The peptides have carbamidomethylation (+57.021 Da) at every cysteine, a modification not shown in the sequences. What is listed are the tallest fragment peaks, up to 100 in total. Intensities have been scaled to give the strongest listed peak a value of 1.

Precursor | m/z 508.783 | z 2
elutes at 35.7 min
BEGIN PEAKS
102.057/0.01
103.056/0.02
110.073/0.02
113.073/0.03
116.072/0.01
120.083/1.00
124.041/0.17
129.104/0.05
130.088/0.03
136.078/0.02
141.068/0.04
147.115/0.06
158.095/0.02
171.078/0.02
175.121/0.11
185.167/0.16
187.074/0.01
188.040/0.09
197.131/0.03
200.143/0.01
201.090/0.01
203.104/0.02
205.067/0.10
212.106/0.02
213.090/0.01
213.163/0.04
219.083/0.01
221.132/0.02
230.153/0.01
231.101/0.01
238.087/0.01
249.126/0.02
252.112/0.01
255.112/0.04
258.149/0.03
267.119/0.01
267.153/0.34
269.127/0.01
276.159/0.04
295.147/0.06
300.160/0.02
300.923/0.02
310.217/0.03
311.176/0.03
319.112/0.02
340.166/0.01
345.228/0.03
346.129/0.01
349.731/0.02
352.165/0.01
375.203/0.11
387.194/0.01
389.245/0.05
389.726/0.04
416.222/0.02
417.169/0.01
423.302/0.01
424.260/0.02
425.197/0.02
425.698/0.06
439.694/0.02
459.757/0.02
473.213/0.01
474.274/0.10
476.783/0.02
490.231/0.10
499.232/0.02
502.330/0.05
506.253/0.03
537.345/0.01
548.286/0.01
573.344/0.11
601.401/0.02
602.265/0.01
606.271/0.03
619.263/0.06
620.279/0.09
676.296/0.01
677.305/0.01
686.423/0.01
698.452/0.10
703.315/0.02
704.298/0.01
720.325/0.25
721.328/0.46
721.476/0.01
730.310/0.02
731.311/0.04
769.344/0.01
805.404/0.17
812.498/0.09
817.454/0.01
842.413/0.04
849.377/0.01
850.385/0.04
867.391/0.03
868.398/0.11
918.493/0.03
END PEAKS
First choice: GM[Oxidation]NPVILEK
Confidence: highly likely
PTMs: oxidation on M2; Theoretical neutral mass: 1015.5372 Da; Intensity explained: 14%; Protein: Flavocytochrome c (CKN69_03050, A0A5F0MG62); Organism: Carnobacterium divergens; Precursor neutral mass: 1015.551 Da; Residues the ladder does not order: G1-M2
Explained peaks:
698.452 y6
205.067 b2
812.498 y7
147.115 y1
389.245 y3
129.104 y1-H2O
502.330 y4
276.159 y2
141.068 b2-CH4SO
255.112 b3-CH4SO
258.149 y2-H2O
130.088 y1-NH3
319.112 b3
349.731 y6++
476.783 parent-CH4SO++
601.401 y5
102.057 imm(E)
352.165 b4-CH4SO
Likely interfering peptide: FFTEDAER (2+), giving y1 175.121, b2 295.147, y3 375.203, y4 490.231, y6 720.325, y7 867.391

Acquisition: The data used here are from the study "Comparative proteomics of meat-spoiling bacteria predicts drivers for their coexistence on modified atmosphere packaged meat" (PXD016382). Conditions of this sample: material: bacterial cells; medium: meat simulation medium; time: exponential growth phase. Protein digestion was performed with trypsin. Setup: Q Exactive HF-X, HCD.